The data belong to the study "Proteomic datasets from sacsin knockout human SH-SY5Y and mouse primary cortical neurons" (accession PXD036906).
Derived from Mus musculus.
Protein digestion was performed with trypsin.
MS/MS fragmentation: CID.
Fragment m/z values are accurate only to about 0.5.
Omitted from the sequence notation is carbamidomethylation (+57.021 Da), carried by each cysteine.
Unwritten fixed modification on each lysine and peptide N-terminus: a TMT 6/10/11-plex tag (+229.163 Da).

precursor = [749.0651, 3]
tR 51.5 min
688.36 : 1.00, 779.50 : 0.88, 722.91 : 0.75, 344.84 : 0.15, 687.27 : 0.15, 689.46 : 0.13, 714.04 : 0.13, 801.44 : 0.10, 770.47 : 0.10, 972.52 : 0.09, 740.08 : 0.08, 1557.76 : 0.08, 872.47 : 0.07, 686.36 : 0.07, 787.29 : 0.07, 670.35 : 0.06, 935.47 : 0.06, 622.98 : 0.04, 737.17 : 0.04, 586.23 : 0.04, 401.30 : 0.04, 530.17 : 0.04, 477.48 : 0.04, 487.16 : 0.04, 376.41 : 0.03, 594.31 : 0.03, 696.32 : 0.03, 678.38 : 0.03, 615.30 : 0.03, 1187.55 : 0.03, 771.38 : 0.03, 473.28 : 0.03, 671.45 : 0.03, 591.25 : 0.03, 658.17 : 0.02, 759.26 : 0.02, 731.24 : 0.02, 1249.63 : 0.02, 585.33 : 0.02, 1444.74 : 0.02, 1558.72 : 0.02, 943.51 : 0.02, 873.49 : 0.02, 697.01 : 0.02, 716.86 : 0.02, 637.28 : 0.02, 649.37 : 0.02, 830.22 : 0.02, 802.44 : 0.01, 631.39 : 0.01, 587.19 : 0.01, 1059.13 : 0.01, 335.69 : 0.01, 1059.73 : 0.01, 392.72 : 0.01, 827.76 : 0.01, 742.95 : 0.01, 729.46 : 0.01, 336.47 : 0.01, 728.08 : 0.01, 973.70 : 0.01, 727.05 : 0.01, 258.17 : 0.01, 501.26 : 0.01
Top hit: EGAQATGQSQGEALPNTK
Conf.: 99%
PTMs: only the fixed ones
Formula: C88[13C]8H159N25[15N]2O34
Calculated mass: 2244.1752 Da
Mass error: -0.8 ppm
Explained intensity: 83%
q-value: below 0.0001
From protein: Armadillo repeat containing, X-linked 4 (Armcx4, E9PWM3)
Residues whose order the peaks leave open: E1-A3, G7-Q8, S9-Q10, N16-T17
Identified fragments: y4++ 344.84 | y1+ 376.41 | y5++ 401.30 | b3+ 487.16 | y3+ 591.25 | b4+ 615.30 | b11++ 622.98 | y4-H2O+ 670.35 | b12-H2O++ 678.38 | b5+ 686.36 | b12++ 687.27 | y4+ 688.36 | y4+ iso1 689.46 | b13-H2O++ 714.04 | b13++ 722.91 | b14-H2O++ 770.47 | b14++ 779.50 | b6+ 787.29 | y5+ 801.44 | y5+ iso1 802.44 | y6+ 872.47 | y6+ iso1 873.49 | b8+ 972.52 | b8+ iso1 973.70 | b10+ 1187.55 | b14+ 1557.76 | b14+ iso1 1558.72